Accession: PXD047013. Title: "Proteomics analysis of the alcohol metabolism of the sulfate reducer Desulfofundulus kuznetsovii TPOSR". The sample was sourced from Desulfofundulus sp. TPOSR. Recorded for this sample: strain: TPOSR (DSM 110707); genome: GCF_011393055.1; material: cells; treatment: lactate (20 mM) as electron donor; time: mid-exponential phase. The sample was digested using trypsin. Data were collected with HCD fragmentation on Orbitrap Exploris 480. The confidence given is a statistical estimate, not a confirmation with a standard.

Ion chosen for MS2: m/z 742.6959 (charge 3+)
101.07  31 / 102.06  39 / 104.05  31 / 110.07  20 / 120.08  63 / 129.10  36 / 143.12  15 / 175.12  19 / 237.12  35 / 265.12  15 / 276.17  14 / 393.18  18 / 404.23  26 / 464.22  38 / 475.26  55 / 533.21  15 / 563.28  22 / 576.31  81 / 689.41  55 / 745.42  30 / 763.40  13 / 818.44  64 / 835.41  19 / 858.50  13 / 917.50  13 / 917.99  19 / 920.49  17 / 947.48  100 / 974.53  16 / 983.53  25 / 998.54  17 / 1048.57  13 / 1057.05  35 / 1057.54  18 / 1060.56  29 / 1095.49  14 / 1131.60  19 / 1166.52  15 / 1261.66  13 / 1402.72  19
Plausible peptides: {"TYQAVSGAGMEAIEELTAQTR": 0.99}
Elemental formula: C93H152N26O35S
Calculated monoisotopic mass: 2225.0634 Da
Explained intensity: 64%
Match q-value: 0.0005
From protein: Aspartate-semialdehyde dehydrogenase (asd, A0A1M6B6U7)
Protein positions: 151-171
Cleavage: one end was not made by the enzyme
Peak identities:
m/z 101.07: immonium Q
m/z 102.06: immonium E
m/z 104.05: immonium M
m/z 175.12: y1
m/z 237.12: a2
m/z 265.12: b2
m/z 276.17: y2
m/z 393.18: b3
m/z 404.23: y3
m/z 464.22: b4
m/z 475.26: y4
m/z 563.28: b5
m/z 576.31: y5
m/z 689.41: y6
m/z 818.44: y7
m/z 835.41: b9
m/z 947.48: y8
m/z 1060.56: y9
m/z 1095.49: b11
m/z 1131.60: y10
m/z 1166.52: b12